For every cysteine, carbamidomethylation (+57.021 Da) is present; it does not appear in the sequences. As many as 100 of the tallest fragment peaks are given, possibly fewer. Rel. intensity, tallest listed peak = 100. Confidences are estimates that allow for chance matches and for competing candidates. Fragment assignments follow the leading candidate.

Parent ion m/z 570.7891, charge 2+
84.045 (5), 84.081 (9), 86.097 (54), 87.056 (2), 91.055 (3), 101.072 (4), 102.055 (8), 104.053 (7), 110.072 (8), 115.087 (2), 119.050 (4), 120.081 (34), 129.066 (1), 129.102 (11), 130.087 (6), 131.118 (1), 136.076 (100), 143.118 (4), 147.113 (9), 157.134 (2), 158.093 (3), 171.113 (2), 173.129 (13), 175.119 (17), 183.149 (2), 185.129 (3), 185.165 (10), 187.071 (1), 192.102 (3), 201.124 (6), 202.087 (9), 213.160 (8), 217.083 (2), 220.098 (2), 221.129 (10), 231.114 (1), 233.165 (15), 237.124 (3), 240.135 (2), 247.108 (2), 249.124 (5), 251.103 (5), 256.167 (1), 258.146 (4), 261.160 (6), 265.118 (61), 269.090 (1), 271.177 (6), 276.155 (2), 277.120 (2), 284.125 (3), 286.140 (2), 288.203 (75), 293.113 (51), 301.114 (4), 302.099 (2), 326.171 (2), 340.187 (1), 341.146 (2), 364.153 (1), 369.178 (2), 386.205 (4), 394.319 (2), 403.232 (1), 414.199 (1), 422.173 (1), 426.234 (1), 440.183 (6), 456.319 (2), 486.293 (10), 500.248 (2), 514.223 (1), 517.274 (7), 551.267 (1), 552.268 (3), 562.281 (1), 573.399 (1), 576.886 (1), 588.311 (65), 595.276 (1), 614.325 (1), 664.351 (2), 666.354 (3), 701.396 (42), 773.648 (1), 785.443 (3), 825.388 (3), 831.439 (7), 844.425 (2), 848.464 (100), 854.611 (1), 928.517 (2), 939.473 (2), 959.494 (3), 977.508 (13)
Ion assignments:
y1: 175.119
y2: 288.203
y3: 403.232
y4: 517.274
y5: 588.311
y6: 701.396
y7: 848.464
y8: 977.508
b2: 293.113
b3: 440.183
y1-NH3: 158.093
y2-NH3: 271.177
y3-NH3: 386.205
y4-NH3: 500.248
y7-NH3: 831.439
y8-H2O: 959.494
b3-H2O: 422.173
a2: 265.118
precursor-NH3 2+: 562.281
int. IA-CO: 157.134
int. IA: 185.129
int. FI-CO: 233.165
int. EF-CO: 249.124
int. FI: 261.160
int. EF: 277.120
int. AND: 301.114
int. IAND: 414.199
Imm-E-H2O: 84.045
Imm-L/I: 86.097
Imm-N: 87.056
Imm-E: 102.055
Imm-F: 120.081
Imm-Y: 136.076
Suggested sequence: YEFIANDIR
Estimated probability: 0.99
Modifications: none; Calculated mass: 1139.5611 Da; Precursor mass error: +2.2 ppm; Bond coverage: 8 of 8; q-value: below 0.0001

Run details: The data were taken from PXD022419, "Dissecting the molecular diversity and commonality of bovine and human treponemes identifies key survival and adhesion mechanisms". Experimental condition: organism: Treponema phagedenis; material: cell pellet. Digestion protease: trypsin. Instrument used: Q Exactive.